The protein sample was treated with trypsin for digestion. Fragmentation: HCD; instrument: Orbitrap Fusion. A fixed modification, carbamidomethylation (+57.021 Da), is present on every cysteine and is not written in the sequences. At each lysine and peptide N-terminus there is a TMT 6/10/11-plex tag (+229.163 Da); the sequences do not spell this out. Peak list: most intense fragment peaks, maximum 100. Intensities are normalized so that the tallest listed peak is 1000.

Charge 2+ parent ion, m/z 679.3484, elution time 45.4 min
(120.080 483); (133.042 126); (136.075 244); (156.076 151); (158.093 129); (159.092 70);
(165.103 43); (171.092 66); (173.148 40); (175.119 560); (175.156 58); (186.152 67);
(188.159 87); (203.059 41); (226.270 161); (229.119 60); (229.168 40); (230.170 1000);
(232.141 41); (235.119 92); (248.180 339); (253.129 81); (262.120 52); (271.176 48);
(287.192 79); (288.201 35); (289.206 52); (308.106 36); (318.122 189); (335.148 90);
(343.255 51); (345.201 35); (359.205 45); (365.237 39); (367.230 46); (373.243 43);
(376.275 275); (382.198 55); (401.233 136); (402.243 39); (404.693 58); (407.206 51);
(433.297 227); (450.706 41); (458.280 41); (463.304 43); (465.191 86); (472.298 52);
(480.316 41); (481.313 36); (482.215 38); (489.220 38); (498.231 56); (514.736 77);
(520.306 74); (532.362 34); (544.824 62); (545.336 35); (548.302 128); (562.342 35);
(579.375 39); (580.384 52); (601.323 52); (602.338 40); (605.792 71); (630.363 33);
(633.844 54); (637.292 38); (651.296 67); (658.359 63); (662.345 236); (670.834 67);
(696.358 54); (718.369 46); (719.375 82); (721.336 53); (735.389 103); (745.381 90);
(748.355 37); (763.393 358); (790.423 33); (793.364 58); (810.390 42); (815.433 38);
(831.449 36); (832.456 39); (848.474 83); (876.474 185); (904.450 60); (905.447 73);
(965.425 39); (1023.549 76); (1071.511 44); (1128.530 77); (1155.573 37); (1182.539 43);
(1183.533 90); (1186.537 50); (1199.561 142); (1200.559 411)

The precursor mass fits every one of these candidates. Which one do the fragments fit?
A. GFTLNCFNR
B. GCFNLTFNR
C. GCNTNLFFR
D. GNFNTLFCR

GNFNTLFCR (D). The number of matched b and y ions is 3 for A, 3 for B, 3 for C and 13 for D.

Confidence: firm, 99%
Marked peaks:
- immonium F, 120.080
- immonium C(cam), 133.042
- y1-NH3, 158.093
- y1, 175.119
- intact tag, 230.170
- b1, 287.192
- y2-NH3, 318.122
- y2, 335.148
- a2, 373.243
- b2, 401.233
- y3-NH3, 465.191
- y3, 482.215
- a3, 520.306
- b3, 548.302
- b4, 662.345
- parent-NH3++, 670.834
- y5, 696.358
- b5-H2O, 745.381
- b5, 763.393
- y6-NH3, 793.364
- y6, 810.390
- b6, 876.474
- b7, 1023.549
- y8, 1071.511